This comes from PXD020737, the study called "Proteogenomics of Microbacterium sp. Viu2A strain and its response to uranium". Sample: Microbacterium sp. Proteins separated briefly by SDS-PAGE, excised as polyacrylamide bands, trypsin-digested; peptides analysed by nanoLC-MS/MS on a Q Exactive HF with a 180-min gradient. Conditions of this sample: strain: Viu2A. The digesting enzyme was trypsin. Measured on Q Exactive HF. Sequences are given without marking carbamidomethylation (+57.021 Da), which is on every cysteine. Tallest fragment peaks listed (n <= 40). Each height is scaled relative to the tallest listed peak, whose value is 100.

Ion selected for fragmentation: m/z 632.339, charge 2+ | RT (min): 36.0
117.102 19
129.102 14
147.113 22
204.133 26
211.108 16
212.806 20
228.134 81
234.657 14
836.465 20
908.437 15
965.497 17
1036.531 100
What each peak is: 147.11 (y1+) | 204.13 (y2+) | 836.47 (y7+) | 965.50 (y8+) | 1036.53 (y9+) | 228.13 (b2+) | 129.10 (y1-H2O+) | 211.11 (b2-NH3+)
Ranking:
1. VQAELRESFGK: 99%
Theoretical neutral mass: 1262.6619 Da
Explained intensity: 82%
Bonds covered: 5 of 10